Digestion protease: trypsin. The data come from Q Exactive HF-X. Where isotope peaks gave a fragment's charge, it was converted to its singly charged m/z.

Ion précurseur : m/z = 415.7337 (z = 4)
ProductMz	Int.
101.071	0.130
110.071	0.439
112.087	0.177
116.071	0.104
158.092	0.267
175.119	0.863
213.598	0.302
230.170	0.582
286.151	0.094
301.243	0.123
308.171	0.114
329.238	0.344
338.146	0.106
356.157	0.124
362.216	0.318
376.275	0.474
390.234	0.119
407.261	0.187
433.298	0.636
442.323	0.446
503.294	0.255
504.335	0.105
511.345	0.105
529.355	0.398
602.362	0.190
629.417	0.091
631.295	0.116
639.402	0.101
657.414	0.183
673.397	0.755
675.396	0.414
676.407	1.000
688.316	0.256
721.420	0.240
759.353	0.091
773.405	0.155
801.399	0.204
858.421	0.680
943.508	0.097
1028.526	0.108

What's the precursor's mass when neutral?
Neutral mass: 1658.906 Da; formula: (m/z − 1.00728) × 4.

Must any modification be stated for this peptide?
Yes. Modification entry: a TMT 6/10/11-plex tag on K14.

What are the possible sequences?
  VAHEINHGIGQAGK[TMT6plex]	near certain, 99%

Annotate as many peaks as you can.
- 376.275: y1
- 433.298: y2
- 504.335: y3
- 308.171: b3
- 801.399: b7
- 858.421: b8
- 1028.526: b10
- 773.405: a7
- 338.146: internal AHE
- 101.071: Imm-Q
- 110.071: Imm-H
- 230.170: intact tag

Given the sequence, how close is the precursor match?
From the calculated m/z, 415.7337, an error of +0.1 ppm follows.

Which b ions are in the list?
b3, b7, b8 and b10.

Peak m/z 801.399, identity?
Peak m/z 801.399 -> b7: the first 7 residues (VAHEINH), charge 1+.

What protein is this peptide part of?
Suprabasin (SBSN, Q6UWP8), residues 97 to 110.